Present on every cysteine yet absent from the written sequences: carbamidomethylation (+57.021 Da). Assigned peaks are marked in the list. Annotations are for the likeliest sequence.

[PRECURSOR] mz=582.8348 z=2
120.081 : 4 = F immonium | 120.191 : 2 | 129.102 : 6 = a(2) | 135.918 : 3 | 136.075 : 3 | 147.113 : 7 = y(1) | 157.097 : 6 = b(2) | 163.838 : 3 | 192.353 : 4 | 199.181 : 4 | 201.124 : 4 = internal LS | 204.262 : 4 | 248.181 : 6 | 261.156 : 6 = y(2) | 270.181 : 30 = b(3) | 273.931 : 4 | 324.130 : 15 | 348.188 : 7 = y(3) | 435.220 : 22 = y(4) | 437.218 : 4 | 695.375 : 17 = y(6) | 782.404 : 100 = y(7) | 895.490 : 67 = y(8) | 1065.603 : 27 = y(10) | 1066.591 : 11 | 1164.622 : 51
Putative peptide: VGILSIFSSNK
Match probability: 0.99
Modified residues: none
Elemental formula: C53H89N13O16
Calculated mass: 1163.6550 Da
Precursor mass error: +0.0 ppm
Matched intensity: 73%
Taxon: Trichoplusia ni

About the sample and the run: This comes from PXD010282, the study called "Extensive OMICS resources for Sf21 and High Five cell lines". Organisms in this study: Spodoptera frugiperda and Trichoplusia ni. Proteolysis: trypsin. Fragment peaks have been charge-reduced to 1+ wherever their charge could be determined.